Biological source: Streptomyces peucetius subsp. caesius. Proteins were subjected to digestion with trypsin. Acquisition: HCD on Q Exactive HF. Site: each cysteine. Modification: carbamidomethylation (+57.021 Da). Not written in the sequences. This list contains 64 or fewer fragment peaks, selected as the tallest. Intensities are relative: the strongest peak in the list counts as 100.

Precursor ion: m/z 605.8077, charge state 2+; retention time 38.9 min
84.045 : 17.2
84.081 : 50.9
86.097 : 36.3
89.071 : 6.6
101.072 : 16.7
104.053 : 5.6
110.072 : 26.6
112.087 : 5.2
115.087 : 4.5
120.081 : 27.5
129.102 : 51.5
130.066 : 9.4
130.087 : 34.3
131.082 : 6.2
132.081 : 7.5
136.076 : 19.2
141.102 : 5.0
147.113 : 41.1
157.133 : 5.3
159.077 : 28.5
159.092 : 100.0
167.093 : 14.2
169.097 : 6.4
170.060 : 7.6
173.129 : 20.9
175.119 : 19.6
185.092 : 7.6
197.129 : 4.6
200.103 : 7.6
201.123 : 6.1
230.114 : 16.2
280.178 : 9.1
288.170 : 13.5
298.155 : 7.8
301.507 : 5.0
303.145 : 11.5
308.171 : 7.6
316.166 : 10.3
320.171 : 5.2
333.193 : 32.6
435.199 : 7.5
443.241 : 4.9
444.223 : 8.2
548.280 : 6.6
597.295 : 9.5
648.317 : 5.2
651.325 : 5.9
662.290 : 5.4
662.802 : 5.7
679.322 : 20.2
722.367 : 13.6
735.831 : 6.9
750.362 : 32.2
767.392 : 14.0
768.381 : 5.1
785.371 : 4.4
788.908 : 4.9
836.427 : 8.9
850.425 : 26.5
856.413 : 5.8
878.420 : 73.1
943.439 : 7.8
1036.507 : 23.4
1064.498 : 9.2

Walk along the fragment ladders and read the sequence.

The precursor at m/z 605.8077, charge 2+, has a neutral mass of 1209.601 Da.

Beginning at a proton (1.007), read the b ions from the N-terminus:
b2 320.171: +319.164 = a gap that fits R + Y (order open)
b3 435.199: +115.028 = D
b4 548.280: +113.081 = L/I
b5 679.322: +131.042 = M
b6 750.362: +71.040 = A
b7 878.420: +128.058 = Q
b8 1064.498: +186.078 = W
From the last b ion to the whole peptide (MH+, less water): 128.10 = K

Reading, N- to C-terminus: <gap 319.164>DLMAQWK (unresolved stretches are given as masses). Any L could be I.

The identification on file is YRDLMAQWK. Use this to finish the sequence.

319.164: YR, 319.164 by calculation
The whole peptide comes to 1209.596 Da, against 1209.601 measured.

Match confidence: near certain
Assigned peaks: 147.113 = y(1), 333.193 = y(2), 320.171 = b(2), 435.199 = b(3), 548.280 = b(4), 679.322 = b(5), 750.362 = b(6), 878.420 = b(7), 1064.498 = b(8), 129.102 = y(1)-H2O, 130.087 = y(1)-NH3, 316.166 = y(2)-NH3, 443.241 = y(3)-H2O, 444.223 = y(3)-NH3, 303.145 = b(2)-NH3, 662.290 = b(5)-NH3, 651.325 = a(5), 722.367 = a(6), 850.425 = a(7), 1036.507 = a(8), 597.295 = prec-NH3 2+, 200.103 = int AQ, 84.045 = imm(Q-NH3), 84.081 = imm(K-NH3), 86.097 = imm(L/I), 101.072 = imm(Q), 104.053 = imm(M), 112.087 = imm(R-NH3), 136.076 = imm(Y), 159.092 = imm(W)
Probable second peptide in the scan: TGAIFGGEHSAHYYFR/3 at m/z 604.96, with 159.077 = b(2), 175.119 = y(1), 230.114 = b(3), 648.317 = y(4), 785.371 = y(5), 856.413 = y(6), 943.439 = y(7)